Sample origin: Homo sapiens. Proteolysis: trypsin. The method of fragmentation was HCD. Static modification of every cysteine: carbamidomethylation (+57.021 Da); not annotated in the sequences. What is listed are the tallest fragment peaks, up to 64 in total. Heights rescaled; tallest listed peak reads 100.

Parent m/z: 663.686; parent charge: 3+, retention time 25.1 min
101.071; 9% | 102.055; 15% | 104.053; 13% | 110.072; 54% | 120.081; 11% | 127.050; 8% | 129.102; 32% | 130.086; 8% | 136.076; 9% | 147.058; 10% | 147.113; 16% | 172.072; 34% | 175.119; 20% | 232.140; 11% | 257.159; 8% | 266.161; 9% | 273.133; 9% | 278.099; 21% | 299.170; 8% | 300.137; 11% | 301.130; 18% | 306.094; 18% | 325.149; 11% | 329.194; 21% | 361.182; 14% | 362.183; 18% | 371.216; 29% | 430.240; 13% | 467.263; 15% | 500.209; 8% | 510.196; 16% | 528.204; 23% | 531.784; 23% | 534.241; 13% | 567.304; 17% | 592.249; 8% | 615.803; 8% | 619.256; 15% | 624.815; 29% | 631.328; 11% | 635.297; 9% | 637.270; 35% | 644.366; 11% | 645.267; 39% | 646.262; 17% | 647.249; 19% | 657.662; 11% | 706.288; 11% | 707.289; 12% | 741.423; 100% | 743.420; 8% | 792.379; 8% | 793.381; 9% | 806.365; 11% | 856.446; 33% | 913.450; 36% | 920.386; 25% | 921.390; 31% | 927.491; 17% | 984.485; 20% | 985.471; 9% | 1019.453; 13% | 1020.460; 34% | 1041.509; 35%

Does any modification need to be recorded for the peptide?
No modification to report.

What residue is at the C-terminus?
Arginine, written R.

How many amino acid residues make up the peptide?
A total of 18 residues.

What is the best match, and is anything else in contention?
HKKPLAEEEADPTLTGPR
Estimated confidence: high

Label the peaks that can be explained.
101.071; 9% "unassigned" | 102.055; 15% "Imm-E" | 104.053; 13% "unassigned" | 110.072; 54% "Imm-H" | 120.081; 11% "unassigned" | 127.050; 8% "unassigned" | 129.102; 32% "unassigned" | 130.086; 8% "unassigned" | 136.076; 9% "unassigned" | 147.058; 10% "unassigned" | 147.113; 16% "unassigned" | 172.072; 34% "unassigned" | 175.119; 20% "y1" | 232.140; 11% "unassigned" | 257.159; 8% "unassigned" | 266.161; 9% "b2" | 273.133; 9% "unassigned" | 278.099; 21% "unassigned" | 299.170; 8% "unassigned" | 300.137; 11% "unassigned" | 301.130; 18% "unassigned" | 306.094; 18% "unassigned" | 325.149; 11% "unassigned" | 329.194; 21% "y3" | 361.182; 14% "unassigned" | 362.183; 18% "unassigned" | 371.216; 29% "y7²⁺" | 430.240; 13% "y4" | 467.263; 15% "b8²⁺" | 500.209; 8% "unassigned" | 510.196; 16% "unassigned" | 528.204; 23% "unassigned" | 531.784; 23% "b9²⁺" | 534.241; 13% "unassigned" | 567.304; 17% "b10²⁺" | 592.249; 8% "unassigned" | 615.803; 8% "b11-H2O²⁺" | 619.256; 15% "unassigned" | 624.815; 29% "b11²⁺" | 631.328; 11% "unassigned" | 635.297; 9% "unassigned" | 637.270; 35% "unassigned" | 644.366; 11% "y6" | 645.267; 39% "unassigned" | 646.262; 17% "unassigned" | 647.249; 19% "unassigned" | 657.662; 11% "unassigned" | 706.288; 11% "unassigned" | 707.289; 12% "unassigned" | 741.423; 100% "y7" | 743.420; 8% "unassigned" | 792.379; 8% "unassigned" | 793.381; 9% "unassigned" | 806.365; 11% "unassigned" | 856.446; 33% "y8" | 913.450; 36% "unassigned" | 920.386; 25% "unassigned" | 921.390; 31% "unassigned" | 927.491; 17% "y9" | 984.485; 20% "unassigned" | 985.471; 9% "unassigned" | 1019.453; 13% "unassigned" | 1020.460; 34% "unassigned" | 1041.509; 35% "unassigned"

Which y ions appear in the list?
y1, y3, y4, y6, y7, y8 and y9.